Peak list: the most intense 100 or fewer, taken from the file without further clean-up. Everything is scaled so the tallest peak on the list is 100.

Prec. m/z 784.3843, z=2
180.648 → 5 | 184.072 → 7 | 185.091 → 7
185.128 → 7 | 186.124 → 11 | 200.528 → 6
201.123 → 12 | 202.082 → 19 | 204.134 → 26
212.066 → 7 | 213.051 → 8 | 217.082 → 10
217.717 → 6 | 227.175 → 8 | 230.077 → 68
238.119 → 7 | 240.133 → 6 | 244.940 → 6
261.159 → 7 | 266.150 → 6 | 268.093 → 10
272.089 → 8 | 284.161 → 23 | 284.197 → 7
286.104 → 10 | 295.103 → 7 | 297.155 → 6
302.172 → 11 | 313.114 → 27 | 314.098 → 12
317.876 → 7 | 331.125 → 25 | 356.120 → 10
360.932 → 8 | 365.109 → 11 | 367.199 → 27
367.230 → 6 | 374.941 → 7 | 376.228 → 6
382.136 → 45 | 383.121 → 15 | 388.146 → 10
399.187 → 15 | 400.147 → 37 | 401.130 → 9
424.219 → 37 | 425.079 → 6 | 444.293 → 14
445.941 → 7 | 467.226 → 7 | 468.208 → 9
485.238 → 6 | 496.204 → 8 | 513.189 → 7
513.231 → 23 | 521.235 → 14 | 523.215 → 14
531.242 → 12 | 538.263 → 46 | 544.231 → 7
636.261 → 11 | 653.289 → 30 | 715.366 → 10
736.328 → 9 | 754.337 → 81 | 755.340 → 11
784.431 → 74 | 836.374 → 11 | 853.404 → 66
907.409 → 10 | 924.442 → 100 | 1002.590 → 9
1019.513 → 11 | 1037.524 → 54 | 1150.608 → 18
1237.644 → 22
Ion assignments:
204.134,y2 +GK
367.199,y3 +Y
424.219,y4 +G
538.263,y5 +N
653.289,y6 +D
754.337,y7 +T
853.404,y8 +V
924.442,y9 +A
1037.524,y10 +L
1150.608,y11 +L
1237.644,y12 +S
230.077,b2 +ND
331.125,b3 +T
531.242,b5 +SL
715.366,b7 +LA
186.124,y2-H2O
521.235,y5-NH3
636.261,y6-NH3
736.328,y7-H2O
836.374,y8-NH3
907.409,y9-NH3
1019.513,y10-H2O
212.066,b2-H2O
213.051,b2-NH3
313.114,b3-H2O
314.098,b3-NH3
400.147,b4-H2O
401.130,b4-NH3
513.231,b5-H2O
202.082,a2
185.128,int. LA
201.123,int. SL
217.082,int. DT
227.175,int. LL
284.161,int. TSL-H2O
284.197,int. LAV
302.172,int. TSL
388.146,int. TDNG
755.340,y7 iso1
Interpretation: NDTSLLAVTDNGYGK
ID confidence: 0.99
Lower-ranked matches: none close
Mods: none
Chemical formula: C66H106N18O26
Theoretical neutral mass: 1566.7526 Da
Precursor error: +0.9 ppm
Bonds covered: 12 of 14
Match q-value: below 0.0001
Measured neutral mass: 1566.754 Da

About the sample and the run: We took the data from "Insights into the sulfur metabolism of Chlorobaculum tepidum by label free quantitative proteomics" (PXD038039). Species of origin: Chlorobaculum tepidum TLS. Sample conditions: material: whole cell lysate; time: 20 hours post incubation. The sample was digested using trypsin. Fragmentation was done with HCD.